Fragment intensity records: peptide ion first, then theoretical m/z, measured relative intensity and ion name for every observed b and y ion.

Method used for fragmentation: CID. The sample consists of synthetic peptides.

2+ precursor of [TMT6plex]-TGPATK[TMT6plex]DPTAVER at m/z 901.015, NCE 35
(331.218,1) "b1"
(388.239,1) "b2"
(556.329,1) "b4"
(565.335,4) "b7^2+"
(657.377,1) "b5"
(672.367,100) "y6"
(699.903,2) "b10^2+"
(707.399,1) "y11^2+"
(735.909,5) "y12^2+"
(749.438,2) "b11^2+"
(787.394,2) "y7"
(813.959,4) "b12^2+"
(1014.635,2) "b6"
(1129.662,97) "b7"
(1144.652,1) "y8"
(1245.700,1) "y9"
(1413.790,2) "y11"
(1470.811,3) "y12"
(1626.910,4) "b12"

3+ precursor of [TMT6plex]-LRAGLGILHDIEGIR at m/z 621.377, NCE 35
(175.119,2) "y1"
(250.181,2) "b2^2+"
(285.700,2) "b3^2+"
(288.203,1) "y2"
(294.179,1) "y5^2+"
(343.254,7) "b1"
(345.224,35) "y3"
(370.753,2) "b5^2+"
(399.263,15) "b6^2+"
(420.222,29) "y7^2+"
(455.805,22) "b7^2+"
(474.267,14) "y4"
(476.764,12) "y8^2+"
(499.355,6) "b2"
(512.347,32) "b8^2+"
(533.306,3) "y9^2+"
(561.817,14) "y10^2+"
(570.393,8) "b3"
(580.877,19) "b9^2+"
(587.351,100) "y5"
(638.390,96) "b10^2+"
(646.870,3) "y12^2+"
(682.388,2) "y13^2+"
(694.932,15) "b11^2+"
(702.378,65) "y6"
(740.498,4) "b5"
(759.454,62) "b12^2+"
(760.439,22) "y14^2+"
(787.964,38) "b13^2+"
(797.519,10) "b6"
(839.437,47) "y7"
(844.506,25) "b14^2+"
(910.604,20) "b7"
(952.521,14) "y8"
(1023.688,26) "b8"
(1065.605,2) "y9"
(1122.627,3) "y10"
(1363.769,1) "y13"

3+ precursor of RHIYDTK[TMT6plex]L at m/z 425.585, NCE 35
(132.102,2) "y1"
(204.129,2) "b3^2+"
(285.661,16) "b4^2+"
(294.167,10) "b2"
(295.707,4) "y3^2+"
(343.174,31) "b5^2+"
(393.698,100) "b6^2+"
(407.251,27) "b3"
(489.360,20) "y2"
(491.295,4) "y6^2+"
(570.315,4) "b4"
(572.327,41) "b7^2+"
(590.407,12) "y3"
(685.342,4) "b5"
(705.434,14) "y4"

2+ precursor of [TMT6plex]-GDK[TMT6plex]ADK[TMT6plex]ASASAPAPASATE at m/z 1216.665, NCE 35
(402.219,4) "b2"
(575.267,27) "y6"
(646.304,4) "y7"
(743.357,29) "y8"
(744.399,10) "y14^2+"
(759.477,9) "b3"
(766.456,4) "b9^2+"
(801.912,4) "y15^2+"
(809.972,13) "b10^2+"
(814.394,9) "y9"
(830.514,8) "b4"
(845.491,46) "b11^2+"
(894.017,8) "b12^2+"
(901.426,7) "y10"
(929.536,100) "b13^2+"
(945.541,93) "b5"
(972.463,5) "y11"
(978.062,4) "b14^2+"
(1013.580,30) "b15^2+"
(1016.060,24) "y17^2+"
(1057.096,22) "b16^2+"
(1059.495,7) "y12"
(1073.573,2) "y18^2+"
(1092.615,20) "b17^2+"
(1130.532,4) "y13"
(1143.139,21) "b18^2+"
(1302.798,9) "b6"
(1373.836,13) "b7"
(1460.868,8) "b8"
(1487.790,41) "y14"
(1531.905,18) "b9"
(1602.817,3) "y15"
(1618.937,15) "b10"
(1673.854,6) "y16"
(1689.974,34) "b11"
(1787.027,2) "b12"
(1858.064,23) "b13"

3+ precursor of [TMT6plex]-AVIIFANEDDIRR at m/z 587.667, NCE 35
(175.119,14) "y1"
(222.656,78) "y3^2+"
(280.169,58) "y4^2+"
(301.207,8) "b1"
(331.220,3) "y2"
(337.683,24) "y5^2+"
(400.276,16) "b2"
(402.204,6) "y6^2+"
(444.304,7) "y3"
(459.225,12) "y7^2+"
(494.744,9) "y8^2+"
(513.360,55) "b3"
(559.331,16) "y4"
(568.278,20) "y9^2+"
(624.820,9) "y10^2+"
(626.444,88) "b4"
(674.358,6) "y5"
(681.362,13) "y11^2+"
(730.896,22) "y12^2+"
(773.512,36) "b5"
(793.941,100) "b12^2+"
(803.401,75) "y6"
(844.549,19) "b6"
(917.444,5) "y7"
(958.592,5) "b7"
(988.481,3) "y8"
(1087.635,9) "b8"
(1135.549,1) "y9"
(1202.662,23) "b9"
(1317.689,23) "b10"
(1430.773,1) "b11"

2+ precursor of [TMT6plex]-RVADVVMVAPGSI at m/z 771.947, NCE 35
(373.208,37) "y4"
(386.271,3) "b1"
(435.274,7) "b6^2+"
(444.245,19) "y5"
(485.340,3) "b2"
(500.794,27) "b7^2+"
(543.314,10) "y6"
(550.328,42) "b8^2+"
(556.377,8) "b3"
(585.847,45) "b9^2+"
(634.373,5) "b10^2+"
(662.884,15) "b11^2+"
(671.404,28) "b4"
(674.354,2) "y7"
(706.400,31) "b12^2+"
(869.541,14) "b6"
(987.518,2) "y10"
(1000.581,17) "b7"
(1099.650,40) "b8"
(1170.687,100) "b9"

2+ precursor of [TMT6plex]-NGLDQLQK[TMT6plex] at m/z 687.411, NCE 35
(344.213,9) "b1"
(373.242,1) "y4^2+"
(376.276,20) "y1"
(401.235,10) "b2"
(487.298,7) "y6^2+"
(504.334,17) "y2"
(514.319,13) "b3"
(515.808,3) "y7^2+"
(617.418,12) "y3"
(629.346,100) "b4"
(745.477,71) "y4"
(757.404,16) "b5"
(860.504,18) "y5"
(870.488,15) "b6"
(973.588,4) "y6"
(998.547,16) "b7"
(1030.609,15) "y7"

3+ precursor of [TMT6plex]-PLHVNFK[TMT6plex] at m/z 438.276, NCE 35
(262.176,1) "y2^2+"
(289.187,100) "b3^2+"
(319.197,4) "y3^2+"
(338.721,31) "b4^2+"
(368.731,8) "y4^2+"
(376.276,29) "y1"
(395.742,63) "b5^2+"
(440.307,3) "b2"
(469.276,13) "b6^2+"
(523.344,45) "y2"
(577.366,69) "b3"
(637.387,76) "y3"
(676.434,5) "b4"
(736.456,8) "y4"

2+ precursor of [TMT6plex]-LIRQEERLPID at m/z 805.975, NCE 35
(343.254,10) "b1"
(344.182,7) "y3"
(371.708,1) "y6^2+"
(435.274,4) "b5^2+"
(456.338,9) "b2"
(457.266,5) "y4"
(499.795,8) "b6^2+"
(500.259,3) "y8^2+"
(577.846,42) "b7^2+"
(578.309,26) "y9^2+"
(612.439,16) "b3"
(613.367,29) "y5"
(634.852,32) "y10^2+"
(682.914,17) "b9^2+"
(739.456,100) "b10^2+"
(740.498,29) "b4"
(742.409,65) "y6"
(869.541,69) "b5"
(871.452,6) "y7"
(998.583,31) "b6"
(999.511,19) "y8"
(1154.684,4) "b7"
(1155.612,3) "y9"
(1267.768,1) "b8"
(1268.696,3) "y10"
(1364.821,2) "b9"

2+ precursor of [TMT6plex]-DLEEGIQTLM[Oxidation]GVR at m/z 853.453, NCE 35
(274.187,2) "y2"
(331.209,9) "y3"
(345.197,69) "b1"
(458.281,33) "b2"
(478.244,4) "y4"
(560.295,2) "y10^2+"
(587.324,82) "b3"
(591.328,9) "y5"
(692.376,15) "y6"
(716.366,100) "b4"
(773.388,41) "b5"
(820.435,57) "y7"
(886.472,46) "b6"
(933.519,6) "y8"
(990.540,62) "y9"
(1014.531,37) "b7"
(1115.578,20) "b8"
(1119.583,31) "y10"
(1228.662,22) "b9"
(1248.625,20) "y11"
(1361.709,25) "y12"
(1375.698,10) "b10"
(1432.719,3) "b11"
(1531.787,14) "b12"

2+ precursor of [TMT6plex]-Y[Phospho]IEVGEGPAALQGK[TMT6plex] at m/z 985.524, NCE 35
(376.276,30) "y1"
(433.297,32) "y2"
(457.287,1) "y7^2+"
(473.200,38) "b1"
(550.319,2) "y9^2+"
(561.356,31) "y3"
(578.830,1) "y10^2+"
(586.284,17) "b2"
(628.364,3) "y11^2+"
(674.440,40) "y4"
(692.885,2) "y12^2+"
(715.327,61) "b3"
(745.477,36) "y5"
(749.427,3) "y13^2+"
(814.395,71) "b4"
(816.514,9) "y6"
(871.416,26) "b5"
(913.567,53) "y7"
(970.588,100) "y8"
(1000.459,73) "b6"
(1057.480,33) "b7"
(1099.631,19) "y9"
(1154.533,5) "b8"
(1156.652,90) "y10"
(1225.570,25) "b9"
(1255.721,37) "y11"
(1296.607,25) "b10"
(1384.763,26) "y12"
(1409.692,21) "b11"
(1497.847,17) "y13"
(1537.750,20) "b12"
(1594.772,8) "b13"

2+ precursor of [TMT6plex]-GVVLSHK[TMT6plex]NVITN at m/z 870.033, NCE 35
(287.192,3) "b1"
(386.260,8) "b2"
(485.328,12) "b3"
(571.330,1) "y8^2+"
(590.384,15) "b7^2+"
(598.413,14) "b4"
(627.872,2) "y9^2+"
(647.406,33) "b8^2+"
(677.406,1) "y10^2+"
(685.445,10) "b5"
(696.940,71) "b9^2+"
(726.940,1) "y11^2+"
(753.482,100) "b10^2+"
(804.006,48) "b11^2+"
(822.503,8) "b6"
(917.562,7) "y6"
(1054.621,6) "y7"
(1141.653,11) "y8"
(1179.761,2) "b7"
(1254.737,6) "y9"
(1353.805,4) "y10"

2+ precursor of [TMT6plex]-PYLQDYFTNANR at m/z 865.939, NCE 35
(289.162,2) "y2"
(360.199,3) "y3"
(474.242,4) "y4"
(490.286,22) "b2"
(575.290,16) "y5"
(603.370,21) "b3"
(722.358,13) "y6"
(731.429,19) "b4"
(846.456,100) "b5"
(885.421,86) "y7"
(1000.448,11) "y8"
(1009.519,16) "b6"
(1128.507,26) "y9"
(1156.588,13) "b7"
(1241.591,14) "y10"
(1257.635,8) "b8"
(1371.678,3) "b9"
(1404.654,6) "y11"
(1442.715,2) "b10"
(1556.758,9) "b11"

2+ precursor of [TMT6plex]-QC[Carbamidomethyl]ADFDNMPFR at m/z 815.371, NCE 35
(358.229,9) "b1"
(419.240,6) "y3"
(518.259,6) "b2"
(550.281,5) "y4"
(589.297,5) "b3"
(664.324,100) "y5"
(704.323,63) "b4"
(779.350,3) "y6"
(851.392,4) "b5"
(926.419,61) "y7"
(966.419,87) "b6"
(1041.446,7) "y8"
(1080.462,15) "b7"
(1112.483,8) "y9"
(1211.502,21) "b8"
(1272.514,16) "y10"
(1455.623,6) "b10"